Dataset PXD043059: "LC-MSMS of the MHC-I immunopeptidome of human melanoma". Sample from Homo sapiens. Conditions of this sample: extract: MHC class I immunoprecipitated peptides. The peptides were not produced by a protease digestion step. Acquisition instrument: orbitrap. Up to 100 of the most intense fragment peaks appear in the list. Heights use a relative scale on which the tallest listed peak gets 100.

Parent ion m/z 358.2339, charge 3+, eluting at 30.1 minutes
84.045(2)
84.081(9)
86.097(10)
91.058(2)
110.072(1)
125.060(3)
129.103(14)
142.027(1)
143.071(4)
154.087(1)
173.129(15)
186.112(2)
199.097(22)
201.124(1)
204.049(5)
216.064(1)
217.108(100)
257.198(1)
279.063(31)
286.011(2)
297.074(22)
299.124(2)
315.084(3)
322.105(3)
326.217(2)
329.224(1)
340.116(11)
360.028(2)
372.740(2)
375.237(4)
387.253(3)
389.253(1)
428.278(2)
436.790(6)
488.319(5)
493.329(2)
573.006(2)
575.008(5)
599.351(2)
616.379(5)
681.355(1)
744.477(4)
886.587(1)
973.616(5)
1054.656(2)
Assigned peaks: 375.237 (y3 +TRV) | 488.319 (y4 +L) | 616.379 (y5 +Q) | 744.477 (y6 +K) | 372.740 (y6^2+) | 436.790 (y7^2+ +K) | 493.329 (y8^2+ +L) | 201.124 (b2 +SL) | 329.224 (b3 +K) | 599.351 (y5-NH3) | 428.278 (y7-NH3^2+) | 173.129 (a2) | 84.045 (Imm-Q-NH3) | 84.081 (Imm-K-NH3) | 86.097 (Imm-L/I)
Possible identities:
1. SLKKQLTRV, 0.99
Mods: none; Calculated mass: 1071.6764 Da; Explained intensity: 21%; Bond coverage: 6 of 8; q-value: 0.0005; Species: Homo sapiens; Observed mass: 1071.680 Da